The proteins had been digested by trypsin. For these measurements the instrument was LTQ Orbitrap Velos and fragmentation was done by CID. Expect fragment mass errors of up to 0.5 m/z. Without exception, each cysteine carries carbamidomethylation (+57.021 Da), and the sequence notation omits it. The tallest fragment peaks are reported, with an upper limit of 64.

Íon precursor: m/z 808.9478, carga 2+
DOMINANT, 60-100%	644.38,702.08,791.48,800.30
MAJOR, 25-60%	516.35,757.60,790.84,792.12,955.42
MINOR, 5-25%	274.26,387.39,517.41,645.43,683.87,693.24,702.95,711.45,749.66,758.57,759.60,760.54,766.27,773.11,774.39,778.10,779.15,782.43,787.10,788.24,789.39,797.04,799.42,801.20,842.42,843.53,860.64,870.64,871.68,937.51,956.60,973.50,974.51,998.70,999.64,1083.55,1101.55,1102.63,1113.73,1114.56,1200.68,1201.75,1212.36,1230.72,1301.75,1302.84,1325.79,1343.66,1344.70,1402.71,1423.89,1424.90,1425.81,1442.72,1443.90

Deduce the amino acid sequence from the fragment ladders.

The precursor is at m/z 808.9478, its charge is 2+, and its neutral mass is 1615.881 Da.

y ladder, starting at 19.018 for water plus a proton, read from the C-terminus:
y2 274.26: +255.24 = a mass that would fit R + V
y3 387.39: +113.13 = L/I
y4 516.35: +128.96 = E
y5 644.38: +128.03 = K/Q
y6 757.60: +113.22 = L/I
y7 870.64: +113.04 = L/I
y8 998.70: +128.06 = K/Q
y9 1113.73: +115.03 = D
y10 1200.68: +86.95 = S
y11 1301.75: +101.07 = T
y12 1402.71: +100.96 = T
What remains between the final y ion and the whole peptide (MH+)? 214.18 = a mass that would fit D + V, or L/I + T

b ladder as read from the N-terminus, with a proton (1.007) as the base:
b? 973.50: +972.49 = a gap, left open
b? 1101.55: +128.05 = K/Q
b? 1230.72: +129.17 = E
b? 1343.66: +112.94 = L/I
b? 1442.72: +99.06 = V
Step from the last b ion to MH+ less water: 156.16 = R

Combined: <214.18>TTSD(K/Q)LL(K/Q)ELVR. These steps give only the mass of each gap. Each L may be isoleucine.

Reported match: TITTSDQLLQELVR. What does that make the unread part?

214.18 = TI (calculated 214.132)
Whole peptide: calculated 1615.878 Da, measured 1615.881.

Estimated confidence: confident
Peak assignments: 800.30: p-H2O^2, 702.08: y12^2, 644.38: y5, 516.35: y4, 757.60: y6, 1442.72: b13, 1343.66: b12, 645.43: y5 isotope, 973.50: b9, 1101.55: b10, 1200.68: y10, 387.39: y3, 1301.75: y11, 1113.73: y9, 842.42: b8-H2O, 870.64: y7, 1325.79: b12-H2O, 1201.75: y10 isotope, 274.26: y2, 1443.90: b13 isotope, 974.51: b9 isotope, 1402.71: y12, 1083.55: b10-H2O, 998.70: y8, 1344.70: b12 isotope, 1302.84: y11 isotope, 1114.56: y9 isotope, 1230.72: b11, 1102.63: b10 isotope, 843.53: b8-H2O isotope, 517.41: y4 isotope